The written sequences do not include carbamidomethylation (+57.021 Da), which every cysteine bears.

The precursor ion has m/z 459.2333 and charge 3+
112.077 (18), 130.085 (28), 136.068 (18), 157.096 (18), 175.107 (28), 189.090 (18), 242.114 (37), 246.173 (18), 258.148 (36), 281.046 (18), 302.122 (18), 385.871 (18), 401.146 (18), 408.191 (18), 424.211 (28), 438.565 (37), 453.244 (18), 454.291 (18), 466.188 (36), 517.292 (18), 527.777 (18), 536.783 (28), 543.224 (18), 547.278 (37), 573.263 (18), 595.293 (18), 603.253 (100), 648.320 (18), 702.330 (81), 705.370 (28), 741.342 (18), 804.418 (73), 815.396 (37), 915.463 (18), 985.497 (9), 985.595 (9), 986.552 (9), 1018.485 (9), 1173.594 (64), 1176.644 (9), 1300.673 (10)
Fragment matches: 175.107 -> a2 | 189.090 -> internal TS | 258.148 -> internal SAV | 302.122 -> y4^2+ | 408.191 -> y6^2+ | 453.244 -> precursor-H2O^3+ | 466.188 -> y3 | 527.777 -> y9-H2O^2+ | 536.783 -> y9^2+ | 603.253 -> y4 | 702.330 -> y5 | 815.396 -> y6 | 985.497 -> y8 | 1173.594 -> y10
Plausible peptides:
* TTTSAVIVHCMR | 0.99
Formula: C56H98N18O18S2; Explained intensity: 47%; Observed mass: 1374.678 Da; Order not shown by the fragments: A5-V6, C10-R12

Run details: Proteins were digested with trypsin.